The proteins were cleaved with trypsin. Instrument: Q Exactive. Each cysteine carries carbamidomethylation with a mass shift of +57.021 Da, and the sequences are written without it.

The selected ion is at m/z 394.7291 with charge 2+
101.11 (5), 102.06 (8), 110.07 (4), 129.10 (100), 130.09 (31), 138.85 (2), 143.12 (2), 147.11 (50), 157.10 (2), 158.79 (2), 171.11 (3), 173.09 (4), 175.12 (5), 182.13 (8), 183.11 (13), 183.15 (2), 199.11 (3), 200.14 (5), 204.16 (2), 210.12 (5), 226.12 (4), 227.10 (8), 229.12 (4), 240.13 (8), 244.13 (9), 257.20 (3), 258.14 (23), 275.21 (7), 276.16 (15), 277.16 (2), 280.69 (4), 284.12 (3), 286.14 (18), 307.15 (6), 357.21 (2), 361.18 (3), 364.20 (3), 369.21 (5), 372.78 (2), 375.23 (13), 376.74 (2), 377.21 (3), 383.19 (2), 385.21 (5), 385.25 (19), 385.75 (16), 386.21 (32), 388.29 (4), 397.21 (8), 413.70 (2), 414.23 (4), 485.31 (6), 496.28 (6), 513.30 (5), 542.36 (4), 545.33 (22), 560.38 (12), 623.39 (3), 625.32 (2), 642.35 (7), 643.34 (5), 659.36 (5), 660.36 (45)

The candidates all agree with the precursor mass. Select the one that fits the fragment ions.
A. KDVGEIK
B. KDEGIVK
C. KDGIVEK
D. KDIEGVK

KDGIVEK, option C. A count of matched b and y ions gives 5 for A, 5 for B, 9 for C and 6 for D.

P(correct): 0.99
Peak annotations: y1-H2O (129.10), y1 (147.11), y6 (660.36), y1-NH3 (130.09), y2-H2O (258.14), y5 (545.33), internal-DGI (286.14), y2 (276.16), y3 (375.23), b2 (244.13), immonium E (102.06), b2-NH3 (227.10), b4-NH3 (397.21), b6 (642.35), b5-NH3 (496.28), a5 (485.31), internal-DGIV (385.21), b5 (513.30), a1 (101.11), b4 (414.23), internal-VE (229.12), b2-H2O (226.12), b4-NH3^2+ (199.11), b3-NH3 (284.12), internal-GI (171.11), y3-H2O (357.21), b6-NH3 (625.32), internal-GI-CO (143.12)